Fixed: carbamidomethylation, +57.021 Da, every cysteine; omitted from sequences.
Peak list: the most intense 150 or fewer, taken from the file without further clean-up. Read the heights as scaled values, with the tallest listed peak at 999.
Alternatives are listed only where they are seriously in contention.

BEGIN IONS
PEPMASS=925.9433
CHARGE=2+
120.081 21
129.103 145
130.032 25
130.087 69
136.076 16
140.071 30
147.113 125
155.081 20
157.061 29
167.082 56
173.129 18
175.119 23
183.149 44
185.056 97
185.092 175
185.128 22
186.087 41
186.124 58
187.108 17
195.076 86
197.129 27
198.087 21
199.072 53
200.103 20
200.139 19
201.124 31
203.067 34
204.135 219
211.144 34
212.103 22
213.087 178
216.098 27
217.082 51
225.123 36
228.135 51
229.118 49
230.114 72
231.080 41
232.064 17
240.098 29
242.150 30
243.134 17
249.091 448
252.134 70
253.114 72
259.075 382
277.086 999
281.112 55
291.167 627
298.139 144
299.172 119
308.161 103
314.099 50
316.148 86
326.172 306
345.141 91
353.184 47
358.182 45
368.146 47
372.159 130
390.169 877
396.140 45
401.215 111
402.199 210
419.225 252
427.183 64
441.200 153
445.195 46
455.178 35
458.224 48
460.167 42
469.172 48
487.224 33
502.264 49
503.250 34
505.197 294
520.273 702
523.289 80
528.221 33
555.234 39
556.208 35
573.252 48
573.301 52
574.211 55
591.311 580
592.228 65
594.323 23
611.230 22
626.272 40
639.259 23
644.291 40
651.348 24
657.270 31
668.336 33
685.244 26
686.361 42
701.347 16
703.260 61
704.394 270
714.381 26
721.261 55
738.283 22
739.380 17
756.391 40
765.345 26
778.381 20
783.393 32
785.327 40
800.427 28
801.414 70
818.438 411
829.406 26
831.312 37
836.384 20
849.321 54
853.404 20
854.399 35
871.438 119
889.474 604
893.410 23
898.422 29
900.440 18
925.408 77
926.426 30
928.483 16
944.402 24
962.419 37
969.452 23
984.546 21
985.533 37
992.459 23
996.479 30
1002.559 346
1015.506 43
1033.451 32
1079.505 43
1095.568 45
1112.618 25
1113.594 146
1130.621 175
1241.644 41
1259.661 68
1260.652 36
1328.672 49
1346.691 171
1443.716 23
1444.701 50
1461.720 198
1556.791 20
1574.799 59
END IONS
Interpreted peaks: 147.113 is y1 +K; 204.135 is y2 +G; 291.167 is y3 +S; 419.225 is y4 +Q; 520.273 is y5 +T; 591.311 is y6 +A; 704.394 is y7 +L; 818.438 is y8 +N; 889.474 is y9 +A; 1002.559 is y10 +L; 1130.621 is y11 +Q; 1259.661 is y12 +E; 1346.691 is y13 +S; 1461.720 is y14 +D; 1574.799 is y15 +L; 277.086 is b2 +M(+15.99)E; 390.169 is b3 +L; 505.197 is b4 +D; 592.228 is b5 +S; 962.419 is b8 +EQL; 1033.451 is b9 +A; 129.103 is y1-H2O; 130.087 is y1-NH3; 186.124 is y2-H2O; 187.108 is y2-NH3; 401.215 is y4-H2O; 402.199 is y4-NH3; 502.264 is y5-H2O; 503.250 is y5-NH3; 573.301 is y6-H2O; 800.427 is y8-H2O; 801.414 is y8-NH3; 984.546 is y10-H2O; 985.533 is y10-NH3; 1113.594 is y11-NH3; 1241.644 is y12-H2O; 1328.672 is y13-H2O; 1443.716 is y14-H2O; 1444.701 is y14-NH3; 1556.791 is y15-H2O; 213.087 is b2-CH4SO; 259.075 is b2-H2O; 326.172 is b3-CH4SO; 372.159 is b3-H2O; 441.200 is b4-CH4SO; 657.270 is b6-CH4SO; 703.260 is b6-H2O; 785.327 is b7-CH4SO; 831.312 is b7-H2O; 898.422 is b8-CH4SO; 944.402 is b8-H2O; 969.452 is b9-CH4SO; 249.091 is a2; 185.056 is DS-H2O internal; 185.128 is LA internal; 186.087 is AN internal; 198.087 is QS-H2O internal; 199.072 is SE-H2O internal; 200.139 is NL-CO internal; 201.124 is LD-CO internal; 203.067 is DS internal; 212.103 is TQ-H2O internal; 216.098 is QS internal; 217.082 is SE internal; 225.123 is EL-H2O internal; 228.135 is NL internal; 229.118 is LD internal; 230.114 is TQ internal; 242.150 is QL internal; 243.134 is EL internal; 298.139 is LDS-H2O internal; 299.172 is LAN internal; 316.148 is LDS internal; 345.141 is SEQ internal; 445.195 is ELDS internal; 458.224 is SEQL internal; 460.167 is DSEQ internal
Putative peptide: M(+15.99)ELDSEQLANLATQSGK (very high)
PTMs: oxidation on M1 | Formula: C75H127N21O31S | Calculated monoisotopic mass: 1849.8728 Da | Precursor error: -0.4 ppm | Share of listed intensity explained: 80% | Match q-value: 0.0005 | Order not fixed by the main ion series: M1-E2

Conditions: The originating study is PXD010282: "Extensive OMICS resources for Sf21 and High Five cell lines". Organisms in this study: Spodoptera frugiperda and Trichoplusia ni. Conditions of this sample: strain: Sf21; material: cells; extract: tryptic peptides, high pH reversed-phase prefractionated; method: MaxQuant Andromeda peak list, HCD FTMS. Protease: trypsin. Note that fragments of known charge are reported as if singly charged.